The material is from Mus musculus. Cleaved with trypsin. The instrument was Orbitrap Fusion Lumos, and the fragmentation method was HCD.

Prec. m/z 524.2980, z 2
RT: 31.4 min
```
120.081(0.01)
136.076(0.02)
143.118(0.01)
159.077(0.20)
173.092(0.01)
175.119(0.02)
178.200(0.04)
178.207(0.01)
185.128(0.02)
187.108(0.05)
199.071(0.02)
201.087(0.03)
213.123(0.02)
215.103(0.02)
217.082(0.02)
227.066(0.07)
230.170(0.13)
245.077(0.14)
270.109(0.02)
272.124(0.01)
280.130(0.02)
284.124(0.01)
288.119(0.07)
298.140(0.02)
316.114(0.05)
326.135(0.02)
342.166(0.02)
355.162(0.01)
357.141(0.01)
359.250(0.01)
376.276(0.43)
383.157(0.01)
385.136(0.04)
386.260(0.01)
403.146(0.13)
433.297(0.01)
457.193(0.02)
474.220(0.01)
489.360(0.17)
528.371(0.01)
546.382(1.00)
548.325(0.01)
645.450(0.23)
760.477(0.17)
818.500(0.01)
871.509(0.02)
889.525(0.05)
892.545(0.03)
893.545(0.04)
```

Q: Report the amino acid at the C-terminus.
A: It is lysine (K).

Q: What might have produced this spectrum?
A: SAEDVGLK(tmt), 99%

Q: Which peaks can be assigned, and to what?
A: y3 at 546.382, y1 at 376.276, y4 at 645.450, b2 at 159.077, y2 at 489.360, y5 at 760.477, int(ED) at 245.077, cleaved tag at 230.170, b4 at 403.146, b3 at 288.119, int(ED-H2O) at 227.066, int(AED) at 316.114, y6 at 889.525, int(DV-CO) at 187.108, b4-H2O at 385.136, int(AE) at 201.087, y6-H2O at 871.509, b3-H2O at 270.109, int(DV) at 215.103, int(ED-CO) at 217.082, y3-H2O at 528.371, int(DVG) at 272.124, y1-NH3 at 359.250, int(AE-CO) at 173.092

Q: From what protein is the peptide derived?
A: Replication protein A 70 kDa DNA-binding subunit (Rpa1, Q8VEE4), residues 104 to 111.

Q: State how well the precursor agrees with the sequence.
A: Expected m/z 524.2978; deviation +0.4 ppm.

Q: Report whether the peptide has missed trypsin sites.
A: The peptide contains none.